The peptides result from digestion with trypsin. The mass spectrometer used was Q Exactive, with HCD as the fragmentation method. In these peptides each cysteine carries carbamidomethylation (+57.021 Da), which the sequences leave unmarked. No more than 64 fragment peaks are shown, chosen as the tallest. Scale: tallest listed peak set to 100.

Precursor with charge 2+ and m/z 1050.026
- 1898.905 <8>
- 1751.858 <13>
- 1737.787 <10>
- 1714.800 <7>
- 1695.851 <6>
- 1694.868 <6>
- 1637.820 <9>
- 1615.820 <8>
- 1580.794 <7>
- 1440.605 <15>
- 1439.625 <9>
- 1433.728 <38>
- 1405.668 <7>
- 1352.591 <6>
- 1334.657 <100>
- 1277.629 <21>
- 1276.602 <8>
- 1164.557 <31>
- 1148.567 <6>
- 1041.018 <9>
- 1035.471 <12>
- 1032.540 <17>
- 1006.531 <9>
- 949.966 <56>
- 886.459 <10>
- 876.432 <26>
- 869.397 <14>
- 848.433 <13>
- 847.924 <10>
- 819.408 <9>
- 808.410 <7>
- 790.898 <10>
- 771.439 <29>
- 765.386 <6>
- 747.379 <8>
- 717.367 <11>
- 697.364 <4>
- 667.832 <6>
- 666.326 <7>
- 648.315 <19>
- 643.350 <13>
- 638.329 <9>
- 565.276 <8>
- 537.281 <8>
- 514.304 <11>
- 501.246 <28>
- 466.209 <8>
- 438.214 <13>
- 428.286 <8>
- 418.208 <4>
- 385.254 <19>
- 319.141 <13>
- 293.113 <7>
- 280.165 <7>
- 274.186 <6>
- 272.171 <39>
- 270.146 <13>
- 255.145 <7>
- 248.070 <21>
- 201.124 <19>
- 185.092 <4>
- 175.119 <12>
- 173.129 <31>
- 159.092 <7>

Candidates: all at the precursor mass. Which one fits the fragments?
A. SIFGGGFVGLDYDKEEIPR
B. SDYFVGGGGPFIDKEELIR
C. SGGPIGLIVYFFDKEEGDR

Best fit: A
Ion types: b and y; matched: 27 for A, 1 for B and 1 for C.

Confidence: 99%
Explained peaks: {"175.119": "y1", "272.171": "y2", "385.254": "y3", "514.304": "y4", "643.350": "y5", "771.439": "y6", "886.459": "y7", "1164.557": "y9", "1277.629": "y10", "1334.657": "y11", "667.832": "y11(2+)", "1433.728": "y12", "717.367": "y12(2+)", "1580.794": "y13", "790.898": "y13(2+)", "1637.820": "y14", "819.408": "y14(2+)", "1694.868": "y15", "847.924": "y15(2+)", "1751.858": "y16", "876.432": "y16(2+)", "1898.905": "y17", "949.966": "y17(2+)", "201.124": "b2", "666.326": "b7", "765.386": "b8", "1714.800": "b16", "255.145": "y2-NH3", "501.246": "b6-H2O", "648.315": "b7-H2O", "747.379": "b8-H2O", "173.129": "a2", "638.329": "a7", "1041.018": "precursor-H2O(2+)", "319.141": "internal FGGG", "848.433": "y15(2+)+i"}